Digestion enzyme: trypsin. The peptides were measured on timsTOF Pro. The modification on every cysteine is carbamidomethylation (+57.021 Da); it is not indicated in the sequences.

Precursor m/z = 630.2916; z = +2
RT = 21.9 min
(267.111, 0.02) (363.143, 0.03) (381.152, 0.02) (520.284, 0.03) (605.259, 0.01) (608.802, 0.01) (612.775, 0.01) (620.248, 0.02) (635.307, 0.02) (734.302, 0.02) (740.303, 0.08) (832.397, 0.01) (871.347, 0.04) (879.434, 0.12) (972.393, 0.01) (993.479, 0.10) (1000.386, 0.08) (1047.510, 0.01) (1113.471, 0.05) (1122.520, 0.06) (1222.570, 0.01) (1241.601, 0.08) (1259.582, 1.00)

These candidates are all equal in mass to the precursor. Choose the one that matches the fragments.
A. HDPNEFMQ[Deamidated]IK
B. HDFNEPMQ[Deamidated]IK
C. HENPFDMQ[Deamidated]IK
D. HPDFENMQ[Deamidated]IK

Select C (HENPFDMQ[Deamidated]IK). Matches among the b and y ions: 6 for A, 6 for B, 11 for C and 6 for D.

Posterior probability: 99%
Explained peaks:
ion	m/z
b2	267.111
b3-H2O	363.143
b3	381.152
y4	520.284
y5	635.307
b6	740.303
b7	871.347
y7	879.434
a8	972.393
y8	993.479
b8	1000.386
b9	1113.471
y9	1122.520
precursor	1259.582